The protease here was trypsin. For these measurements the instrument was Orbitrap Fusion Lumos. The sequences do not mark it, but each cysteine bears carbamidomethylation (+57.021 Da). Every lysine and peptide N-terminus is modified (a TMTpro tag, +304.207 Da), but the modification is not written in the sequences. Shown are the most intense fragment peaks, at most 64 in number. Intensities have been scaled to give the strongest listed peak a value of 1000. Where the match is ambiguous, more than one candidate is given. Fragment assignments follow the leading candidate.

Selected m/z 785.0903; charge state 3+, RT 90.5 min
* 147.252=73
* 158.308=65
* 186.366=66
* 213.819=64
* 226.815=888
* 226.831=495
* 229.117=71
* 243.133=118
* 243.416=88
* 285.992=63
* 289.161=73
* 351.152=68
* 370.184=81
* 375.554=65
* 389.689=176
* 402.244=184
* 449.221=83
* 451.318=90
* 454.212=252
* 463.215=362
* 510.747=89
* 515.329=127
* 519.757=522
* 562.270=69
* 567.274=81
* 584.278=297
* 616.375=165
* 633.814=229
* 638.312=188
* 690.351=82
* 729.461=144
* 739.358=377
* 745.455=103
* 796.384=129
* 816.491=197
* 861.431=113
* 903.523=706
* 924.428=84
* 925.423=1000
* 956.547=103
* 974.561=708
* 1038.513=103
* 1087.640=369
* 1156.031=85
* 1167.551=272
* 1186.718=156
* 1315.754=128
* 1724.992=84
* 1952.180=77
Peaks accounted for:
y2+: 289.161
y3+: 402.244
y4+: 515.329
y5+: 616.375
y6+: 729.461
y7+: 816.491
y8+: 903.523
y9+: 974.561
y10+: 1087.640
y11+: 1186.718
y12+: 1315.754
b2+: 567.274
b3+: 638.312
b4+: 739.358
b5+: 796.384
b6+: 925.423
b7+: 1038.513
b8+: 1167.551
y9-H2O+: 956.547
b6-CH4SO+: 861.431
int EV: 229.117
int EI: 243.133
Rank 1: DM[Oxidation]ATGEIEVLASSLTIINR, 0.99
Modifications: oxidation on M2
Chemical formula: C94[13C]7H174N24[15N]2O35S
Calculated mass: 2352.2531 Da
Precursor error: -1.7 ppm
Bonds covered: 16 of 18
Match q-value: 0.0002
Stretches of unproven order: D1-M2, N18-R19